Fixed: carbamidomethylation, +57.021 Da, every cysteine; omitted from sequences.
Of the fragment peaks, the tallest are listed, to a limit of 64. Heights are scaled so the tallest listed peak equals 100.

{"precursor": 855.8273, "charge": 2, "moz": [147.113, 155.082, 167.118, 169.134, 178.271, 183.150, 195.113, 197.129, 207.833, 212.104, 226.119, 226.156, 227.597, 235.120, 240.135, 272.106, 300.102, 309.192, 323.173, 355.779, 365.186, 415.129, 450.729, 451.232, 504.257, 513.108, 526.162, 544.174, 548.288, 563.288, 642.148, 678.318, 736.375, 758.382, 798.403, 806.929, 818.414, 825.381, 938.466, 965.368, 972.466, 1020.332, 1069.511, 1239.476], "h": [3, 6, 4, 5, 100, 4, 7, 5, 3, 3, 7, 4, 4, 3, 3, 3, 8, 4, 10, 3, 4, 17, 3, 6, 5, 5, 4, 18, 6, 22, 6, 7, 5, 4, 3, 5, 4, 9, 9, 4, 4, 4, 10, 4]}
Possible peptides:
#1 [Acetyl]-MS[Phospho]GDEMIFDPTMSK (prob. 99%)
Mods: acetylation on the N-terminus and phosphorylation on S2 | Calculated mass: 1709.6388 Da | Share of listed intensity explained: 32% | Bond coverage: 8 of 13 | Stretches of unproven order: M1-D4, P10-T11, M12-S13
Identified fragments: 147.113 [y1]; 300.102 [b3-H3PO4]; 365.186 [y3]; 415.129 [b4-H3PO4]; 513.108 [b4]; 544.174 [b5-H3PO4]; 563.288 [y5]; 642.148 [b5]; 678.318 [y6]; 825.381 [y7]; 938.466 [y8]; 1069.511 [y9]

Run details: Organisms in this study: Saccharomyces cerevisiae and Homo sapiens. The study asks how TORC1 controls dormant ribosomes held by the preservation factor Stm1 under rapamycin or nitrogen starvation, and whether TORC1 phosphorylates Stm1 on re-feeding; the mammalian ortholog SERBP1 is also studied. The data come from Orbitrap Fusion Lumos.